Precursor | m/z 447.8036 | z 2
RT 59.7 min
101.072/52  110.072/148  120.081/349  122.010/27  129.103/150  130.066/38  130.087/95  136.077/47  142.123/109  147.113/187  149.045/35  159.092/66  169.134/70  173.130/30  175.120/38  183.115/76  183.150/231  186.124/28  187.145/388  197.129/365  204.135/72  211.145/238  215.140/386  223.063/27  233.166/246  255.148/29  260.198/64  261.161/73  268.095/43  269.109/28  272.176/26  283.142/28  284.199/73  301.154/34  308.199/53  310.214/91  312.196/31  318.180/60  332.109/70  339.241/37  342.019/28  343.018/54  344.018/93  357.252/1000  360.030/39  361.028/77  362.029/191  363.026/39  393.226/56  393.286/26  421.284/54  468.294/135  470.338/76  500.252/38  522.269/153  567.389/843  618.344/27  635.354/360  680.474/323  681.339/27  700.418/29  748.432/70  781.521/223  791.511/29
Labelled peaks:
129.10  y1-H2O
130.09  y1-NH3
147.11  y1
183.15  IP-CO internal
187.15  a2
197.13  b2-H2O
211.15  IP internal
215.14  b2
260.20  y2
284.20  y5^2
308.20  PLP internal
310.21  b3-H2O
312.20  TIP internal
339.24  y3-H2O
357.25  y3
421.28  IPLP internal
470.34  y4
567.39  y5
680.47  y6
781.52  y7
Peptide: ITIPLPLK (99%)
Matched intensity: 60%
Backbone bonds with an ion: 7 of 7
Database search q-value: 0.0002
Taxon: Saccharomyces cerevisiae

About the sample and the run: This sample is of Saccharomyces cerevisiae origin. Recorded for this sample: material: mitochondria; method: Orbitrap Exploris 480, DDA positive mode. Enzymatic digestion was performed using trypsin.